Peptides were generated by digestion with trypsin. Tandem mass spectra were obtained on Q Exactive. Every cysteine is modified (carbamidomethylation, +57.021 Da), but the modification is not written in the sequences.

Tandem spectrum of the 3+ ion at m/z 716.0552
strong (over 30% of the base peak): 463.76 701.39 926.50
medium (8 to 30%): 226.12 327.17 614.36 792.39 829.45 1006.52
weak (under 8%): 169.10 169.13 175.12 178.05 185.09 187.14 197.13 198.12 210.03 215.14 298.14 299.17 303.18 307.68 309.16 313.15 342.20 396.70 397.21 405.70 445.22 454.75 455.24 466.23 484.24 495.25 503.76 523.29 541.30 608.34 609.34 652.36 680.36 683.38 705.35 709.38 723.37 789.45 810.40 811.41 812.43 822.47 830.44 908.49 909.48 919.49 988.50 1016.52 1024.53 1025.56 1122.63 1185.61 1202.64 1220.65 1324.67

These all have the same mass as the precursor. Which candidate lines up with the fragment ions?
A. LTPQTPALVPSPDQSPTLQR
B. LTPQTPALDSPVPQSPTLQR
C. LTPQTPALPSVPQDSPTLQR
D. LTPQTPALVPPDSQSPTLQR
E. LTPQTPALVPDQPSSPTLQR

Option B. b and y ion matches: 11 for A, 15 for B, 10 for C, 11 for D and 10 for E.

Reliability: 99%
Fragment assignments: {"y1+": 175.12, "y2+": 303.18, "y5+": 614.36, "y5++": 307.68, "y6+": 701.39, "y7+": 829.45, "y8+": 926.50, "y8++": 463.76, "y10+": 1122.63, "b2+": 215.14, "b5+": 541.30, "b7+": 709.38, "b8+": 822.47, "b10+": 1024.53, "b12+": 1220.65, "y5-NH3++": 299.17, "y6-H2O+": 683.38, "y6-H2O++": 342.20, "y7-NH3+": 812.43, "y8-H2O+": 908.49, "y8-NH3+": 909.48, "y8-H2O++": 454.75, "y8-NH3++": 455.24, "b2-H2O+": 197.13, "b5-H2O+": 523.29, "b9-H2O+": 919.49, "b10-H2O+": 1006.52, "b12-H2O+": 1202.64, "a2+": 187.14, "int PA": 169.10, "int SP": 185.09, "int PQ-CO": 198.12, "int PQ": 226.12, "int TPQ-H2O": 309.16, "int PQS": 313.15, "int TPQ": 327.17, "int PALD": 397.21, "int PALDS": 484.24, "int PQTPA": 495.25, "int PQTPAL": 608.34}